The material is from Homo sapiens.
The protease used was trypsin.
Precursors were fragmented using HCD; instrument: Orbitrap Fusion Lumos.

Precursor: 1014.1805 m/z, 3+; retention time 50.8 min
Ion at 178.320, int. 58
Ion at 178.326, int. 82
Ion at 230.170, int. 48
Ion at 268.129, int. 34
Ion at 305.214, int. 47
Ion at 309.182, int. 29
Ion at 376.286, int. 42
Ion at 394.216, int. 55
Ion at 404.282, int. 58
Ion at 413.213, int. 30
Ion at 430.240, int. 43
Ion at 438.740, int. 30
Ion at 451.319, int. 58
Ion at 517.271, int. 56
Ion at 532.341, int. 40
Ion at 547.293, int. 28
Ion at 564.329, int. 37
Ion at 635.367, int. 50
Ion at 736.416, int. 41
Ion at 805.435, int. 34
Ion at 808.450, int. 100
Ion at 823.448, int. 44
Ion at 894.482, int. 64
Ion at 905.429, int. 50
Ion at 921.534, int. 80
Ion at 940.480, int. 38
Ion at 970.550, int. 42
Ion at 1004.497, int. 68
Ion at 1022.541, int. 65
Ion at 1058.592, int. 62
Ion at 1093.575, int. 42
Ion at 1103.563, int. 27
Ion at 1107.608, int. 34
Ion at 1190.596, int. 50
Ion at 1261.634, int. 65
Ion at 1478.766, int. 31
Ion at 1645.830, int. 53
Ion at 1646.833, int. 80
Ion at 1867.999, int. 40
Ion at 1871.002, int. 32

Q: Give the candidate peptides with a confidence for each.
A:
1. (tmtpro)-GTTATSAQANSTPTSVASVVTSAESPASR [0.99]

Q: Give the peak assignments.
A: intact tag at 305.214, y4-17 at 413.213, y4 at 430.240, y5 at 517.271, b3 at 564.329, b4 at 635.367, b5 at 736.416, b6-18 at 805.435, b6 at 823.448, b7 at 894.482, y9 at 905.429, y10 at 1004.497, b8 at 1022.541, b9 at 1093.575, y11 at 1103.563, y12 at 1190.596, y13 at 1261.634, y17 at 1645.830, y17 M+1 at 1646.833

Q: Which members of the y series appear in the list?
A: y4, y5, y9, y10, y11, y12, y13 and y17.

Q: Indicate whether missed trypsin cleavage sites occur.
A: Missed sites: 0.

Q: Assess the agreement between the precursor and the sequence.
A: Theoretical m/z = 1014.1833, thus error = -2.8 ppm.

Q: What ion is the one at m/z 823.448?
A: The peak at m/z 823.448 belongs to b6, i.e. the first 6 residues (GTTATS), charge 1+.